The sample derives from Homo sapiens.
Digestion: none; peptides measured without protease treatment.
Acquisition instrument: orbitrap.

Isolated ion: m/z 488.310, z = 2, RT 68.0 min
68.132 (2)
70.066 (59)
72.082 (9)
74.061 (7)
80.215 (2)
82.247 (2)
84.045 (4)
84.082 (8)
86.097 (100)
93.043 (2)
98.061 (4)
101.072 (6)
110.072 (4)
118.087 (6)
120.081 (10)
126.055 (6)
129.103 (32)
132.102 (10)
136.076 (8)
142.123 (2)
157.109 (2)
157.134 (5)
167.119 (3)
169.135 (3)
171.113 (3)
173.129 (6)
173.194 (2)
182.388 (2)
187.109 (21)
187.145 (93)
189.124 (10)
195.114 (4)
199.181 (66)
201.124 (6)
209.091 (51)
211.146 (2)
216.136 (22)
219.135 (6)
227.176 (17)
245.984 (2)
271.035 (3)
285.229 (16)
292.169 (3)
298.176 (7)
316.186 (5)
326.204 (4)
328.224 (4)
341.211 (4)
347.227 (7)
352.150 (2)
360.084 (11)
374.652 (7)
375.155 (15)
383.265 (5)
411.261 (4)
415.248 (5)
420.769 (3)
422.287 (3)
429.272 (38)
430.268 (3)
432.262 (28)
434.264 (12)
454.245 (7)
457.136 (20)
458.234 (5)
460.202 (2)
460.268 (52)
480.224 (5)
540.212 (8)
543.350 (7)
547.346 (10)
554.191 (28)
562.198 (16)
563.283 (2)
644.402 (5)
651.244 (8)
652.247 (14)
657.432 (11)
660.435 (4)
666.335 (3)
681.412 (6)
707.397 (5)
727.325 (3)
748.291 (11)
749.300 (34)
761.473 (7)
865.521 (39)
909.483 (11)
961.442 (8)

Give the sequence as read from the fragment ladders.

With a charge of 2+, the precursor at m/z 488.310 amounts to 974.605 Da as a neutral molecule.

y series, read from the C-terminus, starting from water plus a proton (19.018):
y1 118.087: +99.069 = V
y2 219.135: +101.048 = T
y3 347.227: +128.092 = K
y4 434.264: +87.037 = S
y5 547.346: +113.082 = L/I
y6 660.435: +113.089 = L/I
y7 761.473: +101.038 = T
Spacing between the final y ion and MH+: 214.14 = a mass that would fit L/I + T

With a proton (1.007) as the starting point, the b ladder from the N-terminus reads:
b(n) 316.186: +315.179 = a stretch that the mass alone does not identify
b(n) 429.272: +113.086 = L/I

Partial sequence: [214.14]TLLSKTV. I and L are not distinguished.

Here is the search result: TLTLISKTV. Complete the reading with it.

TL accounts for the 214.14 gap (calc. 214.132).
The whole peptide comes to 974.601 Da, against 974.605 measured.

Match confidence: 0.99
Peak labels: imm(V) 72.08, a1 74.06, imm(K-NH3) 84.08, imm(L/I) 86.10, y1 118.09, a2 187.15, y2-H2O 201.12, y2 219.14, b3-H2O 298.18, b3 316.19, internal-LTL 328.22, y3 347.23, b4-H2O 411.26, b8-H2O++ 420.77, b4 429.27, internal-ISKT 430.27, y4 434.26, y5 547.35, y6 660.44, y7 761.47